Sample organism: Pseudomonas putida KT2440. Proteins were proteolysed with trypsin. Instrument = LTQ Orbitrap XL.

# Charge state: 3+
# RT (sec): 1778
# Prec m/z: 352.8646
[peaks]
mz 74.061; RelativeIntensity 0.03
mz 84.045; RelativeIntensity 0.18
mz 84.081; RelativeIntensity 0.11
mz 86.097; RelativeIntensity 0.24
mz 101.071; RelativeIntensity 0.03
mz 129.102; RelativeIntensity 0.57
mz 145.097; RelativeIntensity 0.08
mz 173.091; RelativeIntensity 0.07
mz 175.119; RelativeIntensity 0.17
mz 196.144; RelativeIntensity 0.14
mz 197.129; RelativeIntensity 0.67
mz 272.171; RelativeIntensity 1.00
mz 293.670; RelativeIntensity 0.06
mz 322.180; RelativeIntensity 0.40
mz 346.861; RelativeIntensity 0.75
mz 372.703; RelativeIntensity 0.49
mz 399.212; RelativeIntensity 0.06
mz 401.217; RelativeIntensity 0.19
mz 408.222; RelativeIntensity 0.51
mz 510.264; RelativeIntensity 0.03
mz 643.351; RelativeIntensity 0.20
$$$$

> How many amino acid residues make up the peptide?
The peptide is 10 residues long.

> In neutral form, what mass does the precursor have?
Taking the proton mass 1.00728 off the m/z and then multiplying by 3 gives 1055.572 Da.

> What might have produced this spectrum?
QLATGGKEPR
P(correct): 0.99
Other possibilities: none close

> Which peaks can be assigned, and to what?
175.119 y1+, 272.171 y2+, 401.217 y3+, 293.670 y5++, 643.351 y6+, 322.180 y6++, 372.703 y7++, 408.222 y8++, 510.264 b6-H2O+, 101.071 a1+, 346.861 prec-H2O+++, 145.097 AT-CO internal, 173.091 AT internal, 74.061 imm T, 84.045 imm E-H2O, 84.081 imm K-NH3, 86.097 imm L/I

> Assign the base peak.
Ion: y2+. m/z: 272.171. Corresponds to the last 2 residues (PR), charge 1+.

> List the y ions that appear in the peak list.
y1, y2, y3, y5, y6, y7 and y8.